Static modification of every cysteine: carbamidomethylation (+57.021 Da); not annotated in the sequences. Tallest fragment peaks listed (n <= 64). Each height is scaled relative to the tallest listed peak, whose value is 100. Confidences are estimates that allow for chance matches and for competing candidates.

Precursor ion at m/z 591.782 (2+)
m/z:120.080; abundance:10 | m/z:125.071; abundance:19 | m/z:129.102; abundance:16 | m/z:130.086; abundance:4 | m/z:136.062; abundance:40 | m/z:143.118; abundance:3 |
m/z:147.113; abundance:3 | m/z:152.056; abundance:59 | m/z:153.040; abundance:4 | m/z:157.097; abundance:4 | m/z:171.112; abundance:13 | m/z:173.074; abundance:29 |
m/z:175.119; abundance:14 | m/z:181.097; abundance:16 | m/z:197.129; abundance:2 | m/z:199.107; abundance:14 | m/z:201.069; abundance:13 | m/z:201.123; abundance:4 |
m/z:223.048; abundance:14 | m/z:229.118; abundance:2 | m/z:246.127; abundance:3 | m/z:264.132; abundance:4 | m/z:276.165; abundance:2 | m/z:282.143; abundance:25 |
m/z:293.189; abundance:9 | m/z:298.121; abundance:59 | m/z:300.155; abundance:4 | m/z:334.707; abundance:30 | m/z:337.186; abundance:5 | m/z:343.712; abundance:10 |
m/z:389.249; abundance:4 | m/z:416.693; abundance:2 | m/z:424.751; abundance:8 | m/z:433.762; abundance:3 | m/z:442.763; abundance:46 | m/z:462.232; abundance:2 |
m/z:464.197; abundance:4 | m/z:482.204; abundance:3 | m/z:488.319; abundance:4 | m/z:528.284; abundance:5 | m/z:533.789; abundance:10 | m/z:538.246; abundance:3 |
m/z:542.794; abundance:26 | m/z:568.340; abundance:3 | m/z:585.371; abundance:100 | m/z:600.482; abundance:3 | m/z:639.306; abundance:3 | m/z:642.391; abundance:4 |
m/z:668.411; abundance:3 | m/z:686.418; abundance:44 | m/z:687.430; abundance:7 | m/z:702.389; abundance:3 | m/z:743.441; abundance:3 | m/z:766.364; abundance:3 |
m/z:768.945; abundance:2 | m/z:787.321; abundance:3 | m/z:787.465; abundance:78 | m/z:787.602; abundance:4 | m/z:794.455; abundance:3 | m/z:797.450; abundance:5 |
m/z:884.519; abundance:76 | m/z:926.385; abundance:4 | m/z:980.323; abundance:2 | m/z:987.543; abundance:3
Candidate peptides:
1. S[Phospho]MPTTPVLTR (99%)
Theoretical neutral mass: 1181.5516 Da; Explained intensity: 66%; Backbone bonds with an ion: 8 of 9; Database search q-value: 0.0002; Protein: FERM domain-containing protein 4B (FRMD4B, Q9Y2L6); Order not fixed by the main ion series: S1-M2
Annotation: 171.112 -> PT-28 internal; 175.119 -> y1; 181.097 -> PT-18 internal; 197.129 -> PV internal; 199.107 -> PT internal; 201.069 -> b2-98; 276.165 -> y2; 282.143 -> PTT-18 internal; 293.189 -> y5^2+; 298.121 -> b3-98; 300.155 -> PTT internal; 334.707 -> y6-18^2+; 343.712 -> y6^2+; 389.249 -> y3; 433.762 -> y8-18^2+; 442.763 -> y8^2+; 488.319 -> y4; 542.794 -> p-98^2+; 568.340 -> y5-17; 585.371 -> y5; 668.411 -> y6-18; 686.418 -> y6; 787.465 -> y7; 884.519 -> y8

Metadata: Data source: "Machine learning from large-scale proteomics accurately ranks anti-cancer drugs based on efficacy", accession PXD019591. Taxon: Homo sapiens. Digest: trypsin. Instrument = Q Exactive Plus; fragmentation = HCD.